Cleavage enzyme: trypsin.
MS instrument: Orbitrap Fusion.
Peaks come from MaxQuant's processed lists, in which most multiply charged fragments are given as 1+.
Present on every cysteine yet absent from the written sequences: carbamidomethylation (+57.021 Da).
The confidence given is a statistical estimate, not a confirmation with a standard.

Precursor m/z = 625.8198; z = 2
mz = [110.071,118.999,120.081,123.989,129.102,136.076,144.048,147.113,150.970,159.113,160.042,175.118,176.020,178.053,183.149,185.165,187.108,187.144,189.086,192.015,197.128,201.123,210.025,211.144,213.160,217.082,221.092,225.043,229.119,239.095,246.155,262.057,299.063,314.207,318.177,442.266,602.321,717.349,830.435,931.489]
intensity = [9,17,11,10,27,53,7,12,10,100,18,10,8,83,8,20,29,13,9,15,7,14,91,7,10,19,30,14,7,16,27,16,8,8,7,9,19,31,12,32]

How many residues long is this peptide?
12 residues long.

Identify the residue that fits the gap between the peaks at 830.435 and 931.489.
Measured gap 101.054 versus residue mass 101.048: a match to threonine (T).

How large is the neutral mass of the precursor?
The calculation (m/z − 1.00728) × 2 returns 1249.625 Da.

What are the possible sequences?
YGVTLDAGLDAR
P(correct): 0.99

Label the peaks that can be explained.
175.118 is y1 | 246.155 is y2 | 602.321 is y6 | 717.349 is y7 | 830.435 is y8 | 931.489 is y9 | 221.092 is b2 | 314.207 is int. VTL | 136.076 is imm. Y

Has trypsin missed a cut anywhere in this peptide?
Count: 0.

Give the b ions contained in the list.
b2.

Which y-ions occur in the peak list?
y1, y2, y6, y7, y8 and y9.